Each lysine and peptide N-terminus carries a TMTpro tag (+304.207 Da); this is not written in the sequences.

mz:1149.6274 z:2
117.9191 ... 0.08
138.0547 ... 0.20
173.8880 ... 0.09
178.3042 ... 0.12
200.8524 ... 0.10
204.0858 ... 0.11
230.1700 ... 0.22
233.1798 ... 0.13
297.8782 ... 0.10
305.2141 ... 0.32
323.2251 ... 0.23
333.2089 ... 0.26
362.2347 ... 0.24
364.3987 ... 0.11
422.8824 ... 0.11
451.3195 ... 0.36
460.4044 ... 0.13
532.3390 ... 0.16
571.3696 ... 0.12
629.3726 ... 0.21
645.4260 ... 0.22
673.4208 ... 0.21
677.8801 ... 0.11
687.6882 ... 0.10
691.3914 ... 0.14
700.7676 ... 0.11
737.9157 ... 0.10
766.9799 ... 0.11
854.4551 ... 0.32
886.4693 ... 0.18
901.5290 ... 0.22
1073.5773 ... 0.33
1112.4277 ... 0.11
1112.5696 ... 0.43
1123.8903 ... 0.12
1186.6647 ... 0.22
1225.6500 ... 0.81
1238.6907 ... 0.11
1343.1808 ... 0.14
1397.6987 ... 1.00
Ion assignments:
ion	m/z
y5	629.37
y7 +QE	886.47
y9 +PE	1112.57
y10 +L	1225.65
y12 +GD	1397.70
b1 +G	362.23
b4 +PTL	673.42
b6 +LD	901.53
b8 +GD	1073.58
b9 +L	1186.66
a3	532.34
a4	645.43
intact tag	305.21
Assignment: GPTLLDGDLPEQENVLQR (0.80)
Observed mass: 2297.240 Da

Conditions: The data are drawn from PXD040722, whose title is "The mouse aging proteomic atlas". Sample from Mus musculus. Experimental condition: strain: C57BL/6J; genotype: wild type; mixed in run: ages 6, 15, 24 and 30 months. The peptides result from digestion with trypsin. Run on Orbitrap Fusion Lumos.